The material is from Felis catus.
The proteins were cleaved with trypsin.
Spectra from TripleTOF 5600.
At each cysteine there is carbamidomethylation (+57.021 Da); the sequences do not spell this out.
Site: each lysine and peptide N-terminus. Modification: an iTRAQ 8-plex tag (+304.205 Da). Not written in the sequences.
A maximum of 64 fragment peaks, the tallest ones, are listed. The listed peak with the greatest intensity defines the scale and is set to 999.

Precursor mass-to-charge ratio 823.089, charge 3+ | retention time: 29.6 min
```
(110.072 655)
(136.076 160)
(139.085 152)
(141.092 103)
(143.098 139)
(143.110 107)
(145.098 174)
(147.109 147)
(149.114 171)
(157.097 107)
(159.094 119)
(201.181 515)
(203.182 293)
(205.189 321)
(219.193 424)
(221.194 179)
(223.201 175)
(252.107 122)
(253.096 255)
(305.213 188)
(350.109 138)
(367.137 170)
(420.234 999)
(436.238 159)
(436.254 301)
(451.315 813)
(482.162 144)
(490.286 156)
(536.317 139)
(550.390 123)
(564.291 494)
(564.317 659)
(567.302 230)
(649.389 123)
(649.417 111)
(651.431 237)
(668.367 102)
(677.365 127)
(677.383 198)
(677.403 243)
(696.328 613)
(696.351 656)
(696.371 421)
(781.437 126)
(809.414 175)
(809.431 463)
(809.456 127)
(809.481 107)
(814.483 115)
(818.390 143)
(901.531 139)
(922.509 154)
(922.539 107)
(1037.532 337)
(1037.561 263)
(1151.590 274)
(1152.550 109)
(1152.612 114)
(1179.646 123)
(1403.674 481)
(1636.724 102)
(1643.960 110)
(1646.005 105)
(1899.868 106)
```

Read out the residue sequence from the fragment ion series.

Neutral precursor mass: 2466.245 Da, from m/z 823.089 at charge 3+.

y fragments, read from the C-terminus, starting with one water and one proton (19.018):
y1 451.315: +432.297 = K(+304.21)
y2 550.390: +99.075 = V
y3 651.431: +101.041 = T
y4 814.483: +163.052 = Y
y5 901.531: +87.048 = S
Subtract the last y ion from the whole peptide (MH+): 1565.72 = a gap of unknown composition

For the b series, read from the N-terminus and start from a proton (1.007):
b1 420.234: +419.227 = D with the terminal +304.21
b2 567.302: +147.068 = F
b3 696.351: +129.049 = E
b4 809.431: +113.080 = L/I
b5 922.509: +113.078 = L/I
b6 1037.532: +115.023 = D
b7 1151.590: +114.058 = N
b9 1403.674: +252.084 = maybe D + H; order not shown

Between the cleavages of b 1403.674 and y 901.531, by the precursor mass: 163.05 = Y

So far the sequence reads DFELLDN(252.084 Da)YSYTVK, with masses in place of the unread parts. L stands for leucine or isoleucine, which have the same mass.

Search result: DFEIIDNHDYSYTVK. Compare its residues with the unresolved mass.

Gap 252.084 -> HD (252.086)
Peptide mass: 2466.253 Da (calculated).

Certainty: 99%
What each peak is:
- 110.072: Imm-H
- 136.076: Imm-Y
- 252.107: int NH
- 305.213: intact tag
- 367.137: int DNH
- 420.234: b1
- 451.315: y1
- 482.162: int DNHD
- 550.390: y2
- 567.302: b2
- 651.431: y3
- 668.367: a3
- 696.351: b3
- 781.437: a4
- 809.431: b4
- 814.483: y4
- 818.390: b11-18^2
- 901.531: y5
- 922.509: b5
- 1037.532: b6
- 1151.590: b7
- 1403.674: b9
- 1636.724: b11-17
- 1899.868: b13-18